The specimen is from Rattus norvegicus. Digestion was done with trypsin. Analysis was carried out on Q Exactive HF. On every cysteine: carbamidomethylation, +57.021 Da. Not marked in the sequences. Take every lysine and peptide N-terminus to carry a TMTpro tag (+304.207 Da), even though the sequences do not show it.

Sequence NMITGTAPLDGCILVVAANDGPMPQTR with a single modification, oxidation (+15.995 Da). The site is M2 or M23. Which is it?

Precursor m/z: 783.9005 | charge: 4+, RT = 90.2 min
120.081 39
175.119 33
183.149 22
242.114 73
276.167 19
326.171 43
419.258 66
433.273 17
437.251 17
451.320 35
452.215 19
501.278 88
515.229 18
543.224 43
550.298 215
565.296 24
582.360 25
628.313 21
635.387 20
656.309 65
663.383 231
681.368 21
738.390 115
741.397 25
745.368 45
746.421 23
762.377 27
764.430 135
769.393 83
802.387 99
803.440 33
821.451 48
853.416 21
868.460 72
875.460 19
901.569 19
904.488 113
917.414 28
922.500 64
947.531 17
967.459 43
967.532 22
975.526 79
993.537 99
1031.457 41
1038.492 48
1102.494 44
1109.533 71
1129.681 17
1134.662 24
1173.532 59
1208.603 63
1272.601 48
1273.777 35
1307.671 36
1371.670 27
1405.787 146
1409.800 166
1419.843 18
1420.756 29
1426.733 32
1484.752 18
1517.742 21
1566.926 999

Take b2 at 550.298, b3 at 663.383 and b4 at 764.430: this evidence fits M23 and not M2. M23 bears the modification, and the peptide is NMITGTAPLDGCILVVAANDGPM(ox)PQTR.

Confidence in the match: confident
Matched peaks: y1 = 175.119, y2 = 276.167, internal-PLD = 326.171, b1 = 419.258, y4 = 501.278, internal-PLDGC = 543.224, b2 = 550.298, a3 = 635.387, internal-PLDGCI = 656.309, b3 = 663.383, y6-CH4SO = 681.368, y7-CH4SO = 738.390, y6 = 745.368, b4-H2O = 746.421, b4 = 764.430, y7 = 802.387, b5-H2O = 803.440, b5 = 821.451, y8-CH4SO = 853.416, b6-H2O = 904.488, y8 = 917.414, b6 = 922.500, y9-CH4SO = 967.459, b7-H2O = 975.526, b7 = 993.537, y9 = 1031.457, y10-CH4SO = 1038.492, y10 = 1102.494, y11-CH4SO = 1109.533, y11 = 1173.532, y12-CH4SO = 1208.603, y12 = 1272.601, y13-CH4SO = 1307.671, y13 = 1371.670, y14-CH4SO = 1420.756, y14 = 1484.752, b12-H2O = 1517.742